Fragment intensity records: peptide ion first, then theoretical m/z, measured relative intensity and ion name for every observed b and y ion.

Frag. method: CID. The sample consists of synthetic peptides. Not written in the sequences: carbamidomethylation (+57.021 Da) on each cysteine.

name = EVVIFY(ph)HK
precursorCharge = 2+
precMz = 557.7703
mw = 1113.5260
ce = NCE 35
# Product m/z,Relative intensity,Ion
229.118,23.0,b2
284.172,4.0,y2
328.187,22.0,b3
394.181,16.0,y5++
441.271,10.0,b4
443.715,66.0,y6++
484.717,3.0,b7++
493.249,12.0,y7++
527.201,33.0,y3
588.339,1.0,b5
674.270,100.0,y4
787.354,82.0,y5
831.369,1.0,b6
886.422,44.0,y6
968.428,5.0,b7

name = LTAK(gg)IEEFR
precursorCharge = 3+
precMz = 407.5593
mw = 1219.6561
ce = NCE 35
# Product m/z,Relative intensity,Ion
175.119,9.0,y1
215.139,27.0,b2
226.119,1.0,y3++
264.661,8.0,b4++
286.176,1.0,b3
290.640,7.0,y4++
321.203,26.0,b5++
322.187,24.0,y2
347.182,13.0,y5++
385.724,20.0,b6++
450.245,4.0,b7++
451.230,53.0,y3
468.251,14.0,y6++
503.769,100.0,y7++
523.779,1.0,b8++
528.314,14.0,b4
554.293,47.0,y8++
580.273,50.0,y4
641.398,11.0,b5
693.357,11.0,y5
770.441,1.0,b6

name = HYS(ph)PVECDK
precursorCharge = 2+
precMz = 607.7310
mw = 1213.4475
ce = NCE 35
# Product m/z,Relative intensity,Ion
262.140,4.0,y2
276.110,1.0,y4++
301.130,52.0,b2
422.170,23.0,y3
468.128,12.0,b3
534.678,2.0,b8++
539.202,4.0,y8++
551.213,21.0,y4
565.181,1.0,b4
650.281,3.0,y5
664.249,12.0,b5
747.334,100.0,y6
793.292,15.0,b6
914.333,21.0,y7
953.322,4.0,b7
1068.349,10.0,b8
1077.396,10.0,y8

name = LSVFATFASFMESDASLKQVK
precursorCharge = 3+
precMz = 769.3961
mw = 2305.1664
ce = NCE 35
# Product m/z,Relative intensity,Ion
300.192,2.0,b3
387.248,4.0,y7++
447.260,3.0,b4
488.277,2.0,y9++
518.297,3.0,b5
552.798,1.0,y10++
615.419,1.0,y5
618.319,3.0,y11++
619.345,3.0,b6
691.853,5.0,y12++
702.451,12.0,y6
735.369,12.0,y13++
837.451,2.0,b8
844.422,35.0,y15++
888.515,2.0,y8
894.945,58.0,y16++
924.483,3.0,b9
930.464,67.0,y17++
966.974,3.0,b18++
975.547,5.0,y9
1003.998,100.0,y18++
1031.004,3.0,b19++
1053.532,59.0,y19++
1071.551,2.0,b10
1080.538,4.0,b20++
1097.048,19.0,y20++

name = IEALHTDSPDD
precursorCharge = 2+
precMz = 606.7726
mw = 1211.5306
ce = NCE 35
# Product m/z,Relative intensity,Ion
243.134,18.6,b2
249.072,4.7,y2
314.171,5.8,b3
346.124,59.3,y3
390.698,2.3,b7++
393.649,3.5,y7++
427.255,3.5,b4
433.157,17.4,y4
434.214,4.7,b8++
450.191,2.3,y8++
482.740,17.4,b9++
485.709,15.1,y9++
540.254,100.0,b10++
548.183,5.8,y5
550.231,20.9,y10++
564.314,20.9,b5
649.231,10.5,y6
665.362,4.7,b6
780.389,19.8,b7
786.290,16.3,y7
867.421,87.2,b8
899.374,7.0,y8
964.473,2.3,b9
970.411,55.8,y9
1079.500,4.7,b10
1099.454,5.8,y10

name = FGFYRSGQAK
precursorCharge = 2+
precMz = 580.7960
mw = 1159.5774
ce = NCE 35
# Product m/z,Relative intensity,Ion
205.097,7.0,b2
218.150,14.0,y2
245.635,2.0,y5++
323.685,2.0,y6++
346.208,3.0,y3
352.166,10.0,b3
379.685,3.0,b6++
403.230,8.0,y4
405.217,15.0,y7++
472.225,7.0,b8++
478.751,63.0,y8++
490.262,26.0,y5
507.262,61.0,y9++
507.743,39.0,b9++
515.229,6.0,b4
646.363,24.0,y6
671.330,24.0,b5
758.362,8.0,b6
809.426,39.0,y7
815.383,15.0,b7
943.442,61.0,b8
956.495,20.0,y8
1013.516,16.0,y9
1014.479,100.0,b9

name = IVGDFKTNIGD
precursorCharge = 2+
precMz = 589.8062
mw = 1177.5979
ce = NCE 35
# Product m/z,Relative intensity,Ion
191.066,4.0,y2
213.160,16.0,b2
270.181,3.0,b3
304.150,2.0,y3
330.689,1.0,b6++
385.208,8.0,b4
438.235,3.0,b8++
455.219,2.0,y8++
483.730,3.0,y9++
494.777,12.0,b9++
519.241,6.0,y5
523.287,26.0,b10++
532.277,20.0,b5
533.264,10.0,y10++
647.336,9.0,y6
660.372,2.0,b6
761.419,5.0,b7
794.404,15.0,y7
875.462,8.0,b8
909.431,4.0,y8
966.453,100.0,y9
988.546,16.0,b9
1045.568,2.0,b10
1065.521,2.0,y10

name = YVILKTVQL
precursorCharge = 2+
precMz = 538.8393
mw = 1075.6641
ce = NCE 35
# Product m/z,Relative intensity,Ion
260.160,7.0,y2
263.139,42.0,b2
351.231,3.0,y6++
359.229,1.0,y3
376.223,17.0,b3
407.773,13.0,y7++
409.263,3.0,b7++
457.308,7.0,y8++
460.277,4.0,y4
473.292,31.0,b8++
489.307,20.0,b4
588.372,20.0,y5
617.402,5.0,b5
701.456,34.0,y6
718.450,4.0,b6
814.540,100.0,y7
817.518,20.0,b7
913.608,2.0,y8
945.577,14.0,b8

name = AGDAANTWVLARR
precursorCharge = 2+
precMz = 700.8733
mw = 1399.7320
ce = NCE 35
# Product m/z,Relative intensity,Ion
244.093,2.0,b3
315.130,1.0,b4
386.167,2.0,b5
500.210,1.0,b6
508.293,1.0,y8++
515.341,1.0,y4
543.812,3.0,y9++
579.331,100.0,y10++
614.410,2.0,y5
636.844,4.0,y11++
665.355,1.0,y12++
800.489,2.0,y6
999.489,2.0,b10
1070.526,2.0,b11
1226.628,7.0,b12